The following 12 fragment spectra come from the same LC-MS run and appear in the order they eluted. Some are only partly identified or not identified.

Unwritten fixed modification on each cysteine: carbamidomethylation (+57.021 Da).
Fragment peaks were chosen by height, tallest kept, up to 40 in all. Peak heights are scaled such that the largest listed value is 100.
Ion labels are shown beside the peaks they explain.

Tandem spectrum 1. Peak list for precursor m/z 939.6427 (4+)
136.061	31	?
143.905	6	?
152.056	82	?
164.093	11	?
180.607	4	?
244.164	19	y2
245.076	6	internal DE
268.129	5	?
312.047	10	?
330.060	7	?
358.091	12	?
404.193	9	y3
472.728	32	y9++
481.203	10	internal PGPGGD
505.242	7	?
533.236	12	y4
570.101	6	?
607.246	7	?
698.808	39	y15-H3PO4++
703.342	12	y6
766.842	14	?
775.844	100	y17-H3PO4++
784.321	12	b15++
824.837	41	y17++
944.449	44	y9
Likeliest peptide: GDEDSSATPHQHGFTPSTPGTPGPGGDGS(+79.97)PGSGIECPK (0.60)

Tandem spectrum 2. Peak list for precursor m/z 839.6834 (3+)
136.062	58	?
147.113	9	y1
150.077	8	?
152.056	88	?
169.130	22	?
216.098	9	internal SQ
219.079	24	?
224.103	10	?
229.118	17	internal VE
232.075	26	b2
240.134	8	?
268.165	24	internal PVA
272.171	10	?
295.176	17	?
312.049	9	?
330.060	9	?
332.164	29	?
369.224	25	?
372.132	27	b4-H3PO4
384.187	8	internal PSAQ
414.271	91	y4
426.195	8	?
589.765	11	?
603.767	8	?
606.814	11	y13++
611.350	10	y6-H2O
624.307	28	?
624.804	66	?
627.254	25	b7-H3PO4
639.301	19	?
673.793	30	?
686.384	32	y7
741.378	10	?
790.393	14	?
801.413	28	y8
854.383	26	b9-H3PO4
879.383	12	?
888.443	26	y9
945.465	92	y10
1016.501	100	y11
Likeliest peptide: ACAS(+79.97)PSAQVEGS(+79.97)PVAGSDGSQPAVK (0.90) / ACASPS(+79.97)AQVEGS(+79.97)PVAGSDGSQPAVK (0.05)
Too few site-determining ions to place the modification firmly.
Precursor mass error: -0.3 ppm; Cleavages seen: 9 of 24; Protein's organism: Homo sapiens

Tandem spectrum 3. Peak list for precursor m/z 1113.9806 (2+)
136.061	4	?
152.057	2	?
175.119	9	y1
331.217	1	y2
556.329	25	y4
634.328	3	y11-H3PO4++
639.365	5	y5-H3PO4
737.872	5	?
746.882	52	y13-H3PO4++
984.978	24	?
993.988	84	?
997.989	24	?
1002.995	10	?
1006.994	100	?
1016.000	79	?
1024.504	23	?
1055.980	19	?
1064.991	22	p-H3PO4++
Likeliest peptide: (-17.03)-QGSITS(+79.97)PQANEQSVT(+79.97)PQRR (0.65) / (-17.03)-QGS(+79.97)ITSPQANEQSVT(+79.97)PQRR (0.10) / (-17.03)-QGSITS(+79.97)PQANEQS(+79.97)VTPQRR (0.10)
Too few site-determining ions to place the modification firmly.
Protein's organism: Homo sapiens

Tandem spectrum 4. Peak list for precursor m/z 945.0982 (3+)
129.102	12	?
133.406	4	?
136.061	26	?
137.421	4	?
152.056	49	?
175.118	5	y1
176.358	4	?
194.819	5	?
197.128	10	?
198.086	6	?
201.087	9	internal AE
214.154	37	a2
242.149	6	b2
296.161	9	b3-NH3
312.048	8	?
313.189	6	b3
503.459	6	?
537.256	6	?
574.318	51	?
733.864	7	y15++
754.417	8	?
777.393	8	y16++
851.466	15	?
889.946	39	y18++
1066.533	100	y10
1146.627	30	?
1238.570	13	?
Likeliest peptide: QIAESANSSS(+79.97)PQSSAGGKPAMSYASALR (0.40) / QIAES(+79.97)ANSSSPQSSAGGKPAMSYASALR (0.20) / QIAESANS(+79.97)SSPQSSAGGKPAMSYASALR (0.15) / QIAESANSS(+79.97)SPQSSAGGKPAMSYASALR (0.10)
Too few site-determining ions to place the modification firmly.
Protein's organism: Homo sapiens

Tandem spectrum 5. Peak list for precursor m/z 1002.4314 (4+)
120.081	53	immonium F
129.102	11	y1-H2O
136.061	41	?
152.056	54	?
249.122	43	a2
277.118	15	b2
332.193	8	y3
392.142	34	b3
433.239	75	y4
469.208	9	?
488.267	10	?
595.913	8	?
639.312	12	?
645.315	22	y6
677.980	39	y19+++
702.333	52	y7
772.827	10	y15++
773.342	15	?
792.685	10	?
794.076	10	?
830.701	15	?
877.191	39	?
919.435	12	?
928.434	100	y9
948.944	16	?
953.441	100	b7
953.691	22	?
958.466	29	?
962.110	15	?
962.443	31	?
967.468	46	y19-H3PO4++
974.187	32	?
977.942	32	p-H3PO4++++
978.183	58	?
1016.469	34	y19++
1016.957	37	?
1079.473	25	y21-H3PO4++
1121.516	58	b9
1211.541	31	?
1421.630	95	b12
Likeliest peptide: FEDYLREPAQGDLGCGS(+79.97)PPHRPPAPSS(+79.97)PEGPDTGQK (0.75) / FEDYLREPAQGDLGCGS(+79.97)PPHRPPAPS(+79.97)SPEGPDTGQK (0.15)
Too few site-determining ions to place the modification firmly.
Protein's organism: Homo sapiens

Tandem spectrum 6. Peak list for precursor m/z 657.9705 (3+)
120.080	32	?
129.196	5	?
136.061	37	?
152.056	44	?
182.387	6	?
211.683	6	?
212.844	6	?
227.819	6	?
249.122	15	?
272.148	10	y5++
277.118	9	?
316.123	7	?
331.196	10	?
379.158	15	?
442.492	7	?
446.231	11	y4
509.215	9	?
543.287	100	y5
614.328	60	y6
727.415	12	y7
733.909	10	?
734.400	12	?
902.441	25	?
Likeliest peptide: S(+79.97)PEHQPSAMSLLAPPSSR (0.40) / SPEHQPS(+79.97)AMSLLAPPSSR (0.10) / SPEHQPSAMS(+79.97)LLAPPSSR (0.10)
Too few site-determining ions to place the modification firmly.

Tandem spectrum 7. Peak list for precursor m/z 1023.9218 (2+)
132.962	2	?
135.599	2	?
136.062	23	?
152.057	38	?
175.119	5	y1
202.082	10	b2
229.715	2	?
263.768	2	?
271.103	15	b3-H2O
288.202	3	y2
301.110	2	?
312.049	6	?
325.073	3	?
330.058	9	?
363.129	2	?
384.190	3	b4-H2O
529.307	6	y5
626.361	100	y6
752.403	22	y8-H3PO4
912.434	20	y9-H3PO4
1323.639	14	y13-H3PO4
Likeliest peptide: NSSLGS(+79.97)PSNLCGS(+79.97)PPGSIR (0.45) / NSS(+79.97)LGSPSNLCGS(+79.97)PPGSIR (0.40)
Too few site-determining ions to place the modification firmly.
Protein's organism: Homo sapiens

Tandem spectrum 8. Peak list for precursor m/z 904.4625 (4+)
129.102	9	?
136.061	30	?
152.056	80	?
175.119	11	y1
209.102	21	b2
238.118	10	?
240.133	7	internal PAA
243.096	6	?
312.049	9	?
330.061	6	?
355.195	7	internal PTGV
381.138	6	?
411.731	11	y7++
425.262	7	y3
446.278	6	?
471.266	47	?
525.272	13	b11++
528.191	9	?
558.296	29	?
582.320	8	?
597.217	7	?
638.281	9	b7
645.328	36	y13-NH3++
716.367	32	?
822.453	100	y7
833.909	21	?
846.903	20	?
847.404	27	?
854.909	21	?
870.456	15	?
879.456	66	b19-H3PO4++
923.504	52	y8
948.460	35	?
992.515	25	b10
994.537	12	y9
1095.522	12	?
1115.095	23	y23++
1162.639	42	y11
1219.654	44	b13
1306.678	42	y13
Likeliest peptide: AHSSPASLQLGAVS(+79.97)PGTLTPTGVVSGPAATPTAQHLR (0.80)

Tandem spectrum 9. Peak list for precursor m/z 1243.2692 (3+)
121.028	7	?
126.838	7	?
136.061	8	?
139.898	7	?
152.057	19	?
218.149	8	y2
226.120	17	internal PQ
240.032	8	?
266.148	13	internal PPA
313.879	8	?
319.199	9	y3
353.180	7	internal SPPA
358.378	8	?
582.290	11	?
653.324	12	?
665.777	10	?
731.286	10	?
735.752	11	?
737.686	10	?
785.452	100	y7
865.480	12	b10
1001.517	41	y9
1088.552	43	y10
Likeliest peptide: LVSPPASAAASSPSSSPS(+79.97)PQPVSELDLSSEPQQLTAK (0.15) / LVSPPASAAASSPSSS(+79.97)PSPQPVSELDLSSEPQQLTAK (0.15) / LVSPPASAAASS(+79.97)PSSSPSPQPVSELDLSSEPQQLTAK (0.10) / LVSPPASAAASSPSSSPSPQPVS(+79.97)ELDLSSEPQQLTAK (0.05)
Too few site-determining ions to place the modification firmly.

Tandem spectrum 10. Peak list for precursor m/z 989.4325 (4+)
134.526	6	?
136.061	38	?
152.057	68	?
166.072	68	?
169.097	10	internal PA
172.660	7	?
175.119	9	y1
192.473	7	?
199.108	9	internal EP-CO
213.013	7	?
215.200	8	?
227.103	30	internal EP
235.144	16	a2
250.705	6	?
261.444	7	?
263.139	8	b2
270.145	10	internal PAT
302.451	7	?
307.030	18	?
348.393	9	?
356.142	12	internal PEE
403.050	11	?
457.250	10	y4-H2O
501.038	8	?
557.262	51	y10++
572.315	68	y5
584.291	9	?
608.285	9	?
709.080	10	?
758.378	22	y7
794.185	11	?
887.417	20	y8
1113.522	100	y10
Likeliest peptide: YVEPPEM(+15.99)IGPM(+15.99)RPEQFSDEVEPAT(+79.97)PEEGEPATQR (0.35) / YVEPPEM(+15.99)IGPM(+15.99)RPEQFS(+79.97)DEVEPATPEEGEPATQR (0.25)
Too few site-determining ions to place the modification firmly.

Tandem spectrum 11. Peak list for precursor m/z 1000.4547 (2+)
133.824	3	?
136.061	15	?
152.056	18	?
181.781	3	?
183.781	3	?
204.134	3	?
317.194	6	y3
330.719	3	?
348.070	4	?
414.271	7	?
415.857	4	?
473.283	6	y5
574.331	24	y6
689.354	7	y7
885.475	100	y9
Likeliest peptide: GLLSDS(+79.97)M(+15.99)TDVPVDTGVAAR (0.30) / GLLS(+79.97)DSM(+15.99)TDVPVDTGVAAR (0.30) / GLLSDSM(+15.99)T(+79.97)DVPVDTGVAAR (0.25)
Too few site-determining ions to place the modification firmly.
Protein's organism: Homo sapiens

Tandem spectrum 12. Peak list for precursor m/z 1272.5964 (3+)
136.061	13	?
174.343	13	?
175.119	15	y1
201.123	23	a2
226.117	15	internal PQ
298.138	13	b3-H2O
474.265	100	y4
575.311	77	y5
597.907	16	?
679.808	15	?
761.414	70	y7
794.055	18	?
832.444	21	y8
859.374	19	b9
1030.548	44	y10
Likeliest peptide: DISAQEGASPASLMAMGTTSPQLSLSSS(+79.97)PTASVTPTTR (0.35) / DISAQEGASPASLMAMGTTSPQLSLS(+79.97)SSPTASVTPTTR (0.10) / DISAQEGASPASLMAMGTTSPQLSLSS(+79.97)SPTASVTPTTR (0.05)
Too few site-determining ions to place the modification firmly.

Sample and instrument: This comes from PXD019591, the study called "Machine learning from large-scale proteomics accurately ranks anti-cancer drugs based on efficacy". Species: Homo sapiens. Conditions of this sample: material: cancer cell line. Proteins were proteolysed with trypsin. Run on Q Exactive Plus.